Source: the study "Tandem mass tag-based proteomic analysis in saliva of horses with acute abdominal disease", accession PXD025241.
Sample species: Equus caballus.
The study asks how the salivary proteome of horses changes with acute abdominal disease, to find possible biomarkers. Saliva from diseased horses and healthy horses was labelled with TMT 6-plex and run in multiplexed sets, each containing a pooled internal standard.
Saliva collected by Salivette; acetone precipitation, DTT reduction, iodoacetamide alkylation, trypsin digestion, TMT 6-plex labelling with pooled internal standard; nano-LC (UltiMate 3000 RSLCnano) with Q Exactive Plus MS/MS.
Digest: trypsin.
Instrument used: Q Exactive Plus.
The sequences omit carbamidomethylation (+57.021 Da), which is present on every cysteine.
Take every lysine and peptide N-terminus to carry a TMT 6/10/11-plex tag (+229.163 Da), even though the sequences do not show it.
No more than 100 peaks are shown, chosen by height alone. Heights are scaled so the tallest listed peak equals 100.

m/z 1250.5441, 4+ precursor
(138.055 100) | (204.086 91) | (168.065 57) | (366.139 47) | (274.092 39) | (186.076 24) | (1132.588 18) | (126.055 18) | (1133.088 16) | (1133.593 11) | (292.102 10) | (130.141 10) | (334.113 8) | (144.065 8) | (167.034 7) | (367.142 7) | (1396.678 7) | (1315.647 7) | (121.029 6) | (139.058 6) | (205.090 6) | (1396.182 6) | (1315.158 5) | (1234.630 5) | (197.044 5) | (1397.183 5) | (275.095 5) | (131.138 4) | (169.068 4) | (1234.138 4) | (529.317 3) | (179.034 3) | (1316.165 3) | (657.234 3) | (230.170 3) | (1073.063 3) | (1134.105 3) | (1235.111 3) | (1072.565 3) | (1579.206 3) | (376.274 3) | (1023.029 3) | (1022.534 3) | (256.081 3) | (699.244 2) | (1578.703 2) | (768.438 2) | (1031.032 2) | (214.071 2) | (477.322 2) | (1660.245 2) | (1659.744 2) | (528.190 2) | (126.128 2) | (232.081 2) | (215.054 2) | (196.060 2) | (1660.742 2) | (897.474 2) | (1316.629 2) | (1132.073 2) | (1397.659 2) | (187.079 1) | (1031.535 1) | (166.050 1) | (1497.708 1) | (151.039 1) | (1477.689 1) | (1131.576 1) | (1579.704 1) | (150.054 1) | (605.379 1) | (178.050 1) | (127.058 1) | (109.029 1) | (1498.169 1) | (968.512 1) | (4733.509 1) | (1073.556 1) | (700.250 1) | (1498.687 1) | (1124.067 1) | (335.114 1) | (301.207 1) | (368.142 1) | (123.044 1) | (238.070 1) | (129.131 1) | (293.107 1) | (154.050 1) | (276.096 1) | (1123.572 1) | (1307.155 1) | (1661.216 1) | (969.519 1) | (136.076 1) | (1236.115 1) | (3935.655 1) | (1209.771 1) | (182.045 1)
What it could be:
  ALDNSSLYAEYQTK, glycosylated (about 2936 Da of glycan, composition uncertain), taking the precursor as the M+2 isotope peak (90%)
Precursor neutral mass: 4998.147 Da
Annotation: 126.13 reporter ion, 129.13 reporter ion, 130.14 reporter ion, 131.14 reporter ion, 138.06 ox HexNAc fragment, 139.06 ox HexNAc fragment isotope, 144.07 ox HexNAc fragment, 168.07 ox HexNAc-2H2O, 169.07 ox HexNAc-2H2O isotope, 186.08 ox HexNAc-H2O, 187.08 ox HexNAc-H2O isotope, 204.09 ox HexNAc, 205.09 ox HexNAc isotope, 230.17 intact tag, 274.09 ox NeuAc-H2O, 275.10 ox NeuAc-H2O isotope, 276.10 ox NeuAc-H2O 2nd isotope, 292.10 ox NeuAc, 293.11 ox NeuAc isotope, 366.14 ox HexHexNAc, 367.14 ox HexHexNAc isotope, 368.14 ox HexHexNAc 2nd isotope, 376.27 y1, 477.32 y2, 528.19 ox Hex2HexNAc, 529.32 b3, 605.38 y3, 657.23 ox HexHexNAcNeuAc, 768.44 y4, 897.47 y5, 968.51 y6, 969.52 y6 isotope, 1031.03 Y0++, 1031.54 Y0++ isotope, 1131.58 y7, 1132.59 Y1++, 1133.09 Y1++ isotope, 1133.59 Y1++ 2nd isotope, 1234.14 Y2++, 1234.63 Y2++ isotope, 1315.16 Y3++, 1396.18 Y4++, 1396.68 Y4++ isotope, 1397.18 Y4++ 2nd isotope